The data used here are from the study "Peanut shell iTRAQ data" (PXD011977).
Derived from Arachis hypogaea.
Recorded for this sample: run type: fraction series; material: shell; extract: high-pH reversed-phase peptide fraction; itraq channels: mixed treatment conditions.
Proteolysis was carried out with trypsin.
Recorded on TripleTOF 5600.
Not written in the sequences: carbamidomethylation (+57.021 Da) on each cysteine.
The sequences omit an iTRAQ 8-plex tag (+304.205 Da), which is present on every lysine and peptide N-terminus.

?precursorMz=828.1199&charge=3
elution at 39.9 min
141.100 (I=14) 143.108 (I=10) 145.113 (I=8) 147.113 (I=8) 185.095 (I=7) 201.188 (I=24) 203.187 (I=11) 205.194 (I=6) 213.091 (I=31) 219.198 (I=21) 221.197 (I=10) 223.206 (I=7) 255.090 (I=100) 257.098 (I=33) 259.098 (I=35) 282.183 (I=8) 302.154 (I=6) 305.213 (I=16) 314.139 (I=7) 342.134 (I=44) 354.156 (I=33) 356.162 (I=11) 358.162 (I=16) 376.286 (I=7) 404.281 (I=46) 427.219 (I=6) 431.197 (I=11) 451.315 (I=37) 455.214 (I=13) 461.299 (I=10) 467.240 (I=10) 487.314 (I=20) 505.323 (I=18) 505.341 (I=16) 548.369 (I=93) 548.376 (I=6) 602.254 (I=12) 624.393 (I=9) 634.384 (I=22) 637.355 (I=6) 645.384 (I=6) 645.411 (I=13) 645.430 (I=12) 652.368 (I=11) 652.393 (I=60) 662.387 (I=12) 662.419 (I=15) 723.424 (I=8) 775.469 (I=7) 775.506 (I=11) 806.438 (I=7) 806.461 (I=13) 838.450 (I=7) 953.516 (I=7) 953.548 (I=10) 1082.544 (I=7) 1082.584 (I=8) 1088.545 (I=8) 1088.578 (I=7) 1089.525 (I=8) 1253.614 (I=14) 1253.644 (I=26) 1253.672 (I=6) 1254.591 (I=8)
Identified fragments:
451.315 y1
548.369 y2
662.419 y3
775.506 y4
404.281 b1
505.323 b2
652.393 b3
806.461 b5
953.548 b6
1082.584 b7
1253.644 b9
645.384 y3-NH3
487.314 b2-H2O
634.384 b3-H2O
376.286 a1
624.393 a3
358.162 internal DEL
455.214 internal PDEL
602.254 internal PGFEGN
305.213 cleaved tag
First choice: VTFPGFEGNPDELLNPK - high, 99%
Chemical formula: C100[13C]14H176N26[15N]2O33; Monoisotopic mass: 2481.3365 Da; Measured neutral mass: 2481.338 Da; Order not fixed by the main ion series: P4-G5, G8-N9, P10-L13